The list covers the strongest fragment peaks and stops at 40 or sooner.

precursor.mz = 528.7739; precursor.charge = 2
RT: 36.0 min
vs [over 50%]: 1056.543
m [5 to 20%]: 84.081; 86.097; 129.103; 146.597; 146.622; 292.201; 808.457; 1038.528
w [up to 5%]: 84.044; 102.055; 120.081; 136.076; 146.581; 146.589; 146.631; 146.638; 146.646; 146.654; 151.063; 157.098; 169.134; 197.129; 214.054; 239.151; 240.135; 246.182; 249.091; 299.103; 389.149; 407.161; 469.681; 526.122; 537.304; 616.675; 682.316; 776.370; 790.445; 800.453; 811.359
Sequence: TM[Oxidation]SAIYQKV (prob. 0.99)
Monoisotopic mass: 1055.5321 Da
Intensity explained: 62%
Bond coverage: 4 of 8
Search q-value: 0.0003
Peak identities: 1056.543 [p] | 808.457 [y(7)] | 84.081 [immonium K-NH3] | 86.097 [immonium L/I] | 246.182 [y(2)] | 136.076 [immonium Y] | 249.091 [b(2)] | 537.304 [y(4)] | 407.161 [b(4)] | 84.044 [immonium Q-NH3] | 389.149 [b(4)-H2O] | 790.445 [y(7)-H2O]

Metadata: Sample organism: Homo sapiens. Conditions of this sample: run type: fraction series; strain: SK-N-MC expressing HLA-A*02:01; material: cells; health: Ewing sarcoma; treatment: untreated; extract: HLA class I peptides (bb7.2 immunoprecipitation); fraction: 7. Which protease was used? None; the peptides were measured undigested. Run on Orbitrap Fusion.